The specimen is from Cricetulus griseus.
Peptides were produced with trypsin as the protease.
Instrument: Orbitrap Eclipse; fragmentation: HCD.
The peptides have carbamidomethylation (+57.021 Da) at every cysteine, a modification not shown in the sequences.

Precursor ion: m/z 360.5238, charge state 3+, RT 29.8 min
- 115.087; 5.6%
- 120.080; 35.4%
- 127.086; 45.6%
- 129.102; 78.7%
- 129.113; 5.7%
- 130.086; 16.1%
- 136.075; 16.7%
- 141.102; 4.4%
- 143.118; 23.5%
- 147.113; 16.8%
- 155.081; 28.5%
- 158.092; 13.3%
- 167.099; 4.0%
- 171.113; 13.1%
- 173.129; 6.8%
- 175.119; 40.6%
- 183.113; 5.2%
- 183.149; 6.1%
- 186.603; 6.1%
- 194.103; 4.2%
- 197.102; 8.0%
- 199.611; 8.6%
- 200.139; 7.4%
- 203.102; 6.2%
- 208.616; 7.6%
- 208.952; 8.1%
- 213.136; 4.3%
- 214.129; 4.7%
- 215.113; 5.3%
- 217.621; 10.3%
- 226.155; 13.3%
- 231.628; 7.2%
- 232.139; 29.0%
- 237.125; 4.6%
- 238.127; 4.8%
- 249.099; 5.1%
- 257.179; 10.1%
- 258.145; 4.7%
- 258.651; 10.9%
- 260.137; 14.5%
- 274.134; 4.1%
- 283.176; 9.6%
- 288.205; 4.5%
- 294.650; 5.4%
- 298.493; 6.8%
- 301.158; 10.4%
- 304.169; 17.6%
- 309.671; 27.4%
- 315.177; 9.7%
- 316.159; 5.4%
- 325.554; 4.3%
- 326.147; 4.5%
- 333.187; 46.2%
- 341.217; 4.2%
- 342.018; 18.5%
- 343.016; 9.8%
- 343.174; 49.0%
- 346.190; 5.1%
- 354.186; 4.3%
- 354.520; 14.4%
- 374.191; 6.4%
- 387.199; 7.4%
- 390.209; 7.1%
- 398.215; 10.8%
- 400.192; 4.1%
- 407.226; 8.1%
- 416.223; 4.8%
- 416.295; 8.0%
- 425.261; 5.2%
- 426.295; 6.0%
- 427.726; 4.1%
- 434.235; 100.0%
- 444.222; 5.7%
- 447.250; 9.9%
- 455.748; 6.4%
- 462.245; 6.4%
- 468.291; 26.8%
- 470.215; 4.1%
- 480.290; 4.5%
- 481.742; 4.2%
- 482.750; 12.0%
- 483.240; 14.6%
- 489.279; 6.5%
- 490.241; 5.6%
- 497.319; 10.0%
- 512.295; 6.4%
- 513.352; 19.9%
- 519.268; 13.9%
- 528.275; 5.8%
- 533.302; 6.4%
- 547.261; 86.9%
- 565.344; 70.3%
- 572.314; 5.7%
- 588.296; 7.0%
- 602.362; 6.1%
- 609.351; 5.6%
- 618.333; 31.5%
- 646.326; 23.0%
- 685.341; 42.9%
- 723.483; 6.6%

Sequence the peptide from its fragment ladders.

Precursor: m/z 360.5238; charge: 3+; neutral mass: 1078.550 Da.

Stepping through the y ions from the C-terminus, beginning from water plus a proton (19.018):
y1 175.119: +156.101 = R
y2 232.139: +57.020 = G
y3 333.187: +101.048 = T
y4 434.235: +101.048 = T
y5 533.302: +99.067 = V
Delta mass, final y ion to intact peptide (MH+): 546.25 = a gap of unknown composition

Here is the b series, read from the N-terminus and starting from a proton (1.007):
b2 214.129: +213.122 = a gap, perhaps G + R, or N + V
b3 343.174: +129.045 = E
b4 490.241: +147.067 = F
b5 547.261: +57.020 = G
b6 646.326: +99.065 = V

Sequence with mass gaps: [gap 213.122]EFGVTTGR.

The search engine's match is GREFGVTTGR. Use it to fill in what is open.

The gap of 213.122 is GR, calculated 213.123.
Its calculated mass is 1078.552 Da, and the precursor gives 1078.550.

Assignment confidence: 0.99
Assignments:
| m/z | ion |
|---|---|
| 120.080 | Imm-F |
| 129.113 | Imm-R |
| 158.092 | y1-NH3 |
| 167.099 | y3++ |
| 175.119 | y1 |
| 197.102 | b2-NH3 |
| 208.616 | y4-H2O++ |
| 214.129 | b2 |
| 215.113 | y2-NH3 |
| 217.621 | y4++ |
| 232.139 | y2 |
| 258.145 | y5-H2O++ |
| 274.134 | b5++ |
| 315.177 | a3 |
| 316.159 | y3-NH3 |
| 326.147 | b3-NH3 |
| 333.187 | y3 |
| 343.174 | b3 |
| 354.520 | precursor-H2O+++ |
| 374.191 | b7++ |
| 416.223 | y4-H2O |
| 434.235 | y4 |
| 444.222 | b9-H2O++ |
| 462.245 | a4 |
| 490.241 | b4 |
| 519.268 | a5 |
| 533.302 | y5 |
| 547.261 | b5 |
| 572.314 | y6-H2O |
| 618.333 | a6 |
| 646.326 | b6 |